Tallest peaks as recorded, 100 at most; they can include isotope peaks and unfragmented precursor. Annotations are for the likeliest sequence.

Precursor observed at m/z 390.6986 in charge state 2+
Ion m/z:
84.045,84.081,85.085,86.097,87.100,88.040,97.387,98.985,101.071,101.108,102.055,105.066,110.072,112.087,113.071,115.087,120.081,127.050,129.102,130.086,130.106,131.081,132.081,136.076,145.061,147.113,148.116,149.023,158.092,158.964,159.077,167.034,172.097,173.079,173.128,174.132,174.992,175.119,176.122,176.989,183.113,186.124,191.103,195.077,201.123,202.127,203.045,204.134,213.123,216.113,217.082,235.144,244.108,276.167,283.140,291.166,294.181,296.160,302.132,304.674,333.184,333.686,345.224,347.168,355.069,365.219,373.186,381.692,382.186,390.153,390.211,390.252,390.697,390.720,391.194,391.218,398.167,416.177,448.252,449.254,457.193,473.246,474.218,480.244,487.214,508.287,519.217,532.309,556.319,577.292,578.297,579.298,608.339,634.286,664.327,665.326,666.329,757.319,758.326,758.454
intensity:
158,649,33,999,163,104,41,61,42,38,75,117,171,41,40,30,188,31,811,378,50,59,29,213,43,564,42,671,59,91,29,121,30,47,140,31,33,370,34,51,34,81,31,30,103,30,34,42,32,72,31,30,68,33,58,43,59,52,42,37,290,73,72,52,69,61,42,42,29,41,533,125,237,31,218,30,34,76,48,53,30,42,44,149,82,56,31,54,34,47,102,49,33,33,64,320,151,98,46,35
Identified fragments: y1+ +K = 147.113, y2+ +F = 294.181, y3+ +A = 365.219, y4+ +D = 480.244, y5+ +K = 608.339, y5++ = 304.674, y6++ +G = 333.184, b4+ = 416.177, b5+ +A = 487.214, b5++ = 244.108, b6+ +F = 634.286, y1-H2O+ = 129.102, y1-NH3+ = 130.086, y5-NH3++ = 296.160, b3-H2O+ = 283.140, b4-H2O+ = 398.167, a1+ = 88.040, a2+ = 145.061, parent-H2O++ = 381.692, parent-NH3++ = 382.186, parent++ = 390.697, K-NH3 immonium = 84.081, K immonium = 101.108, F immonium = 120.081, K-NH3 immonium isotope = 85.085, y1-H2O+ isotope = 130.106, y1+ isotope = 148.116, y6++ isotope = 333.686
Peptide: DGKDAFK
Assignment confidence: 0.99
Modifications: none; Precursor error: +1.6 ppm; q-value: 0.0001; Protein: Filamin-binding LIM protein 1 (FBLIM1, Q8WUP2); Location: 314-320; Precursor neutral mass: 779.383 Da; Stretches of unproven order: none

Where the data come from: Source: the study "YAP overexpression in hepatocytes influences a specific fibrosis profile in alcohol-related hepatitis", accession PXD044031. Sample: Homo sapiens. Digest: trypsin. The mass spectrometer used was Q Exactive Plus, with HCD as the fragmentation method.